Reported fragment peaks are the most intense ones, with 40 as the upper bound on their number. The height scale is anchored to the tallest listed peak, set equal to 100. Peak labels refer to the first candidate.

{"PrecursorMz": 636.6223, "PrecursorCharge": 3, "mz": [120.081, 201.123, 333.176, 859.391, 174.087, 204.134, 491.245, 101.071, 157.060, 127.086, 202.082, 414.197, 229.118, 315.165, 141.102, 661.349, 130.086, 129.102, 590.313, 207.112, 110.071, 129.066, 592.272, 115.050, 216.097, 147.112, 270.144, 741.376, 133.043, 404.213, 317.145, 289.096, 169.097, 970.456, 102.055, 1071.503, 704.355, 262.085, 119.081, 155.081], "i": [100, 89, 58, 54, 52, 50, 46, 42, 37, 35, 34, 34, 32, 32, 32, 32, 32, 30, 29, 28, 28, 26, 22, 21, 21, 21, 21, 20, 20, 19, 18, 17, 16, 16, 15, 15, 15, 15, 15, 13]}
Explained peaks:
- y1 +K, 147.112
- y2 +E(cam), 333.176
- y6, 704.355
- y8 +HE, 970.456
- y9 +T, 1071.503
- b2 +NS, 202.082
- y1-H2O, 129.102
- y1-NH3, 130.086
- y2-H2O, 315.165
- a2, 174.087
- imm(Q), 101.071
- imm(E), 102.055
- imm(H), 110.071
- imm(F), 120.081
- imm(C(cam)), 133.043
Peptide matches:
- NSFTC(cam)QVTHEGNTVE(cam)K, probability 0.40
Neutral mass: 1906.845 Da

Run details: The sample comes from Rattus norvegicus. Scent marks, urine or clitoral gland extracts diluted in 25 mM ammonium bicarbonate, in-solution trypsin digestion; nanoLC C18 (50 cm) 3-40% acetonitrile gradient, Q Exactive or Q Exactive HF, DDA top-10 HCD, label-free quantification. Recorded for this sample: method: nanoLC-MS/MS, data-dependent acquisition, label-free. The digest was prepared with trypsin.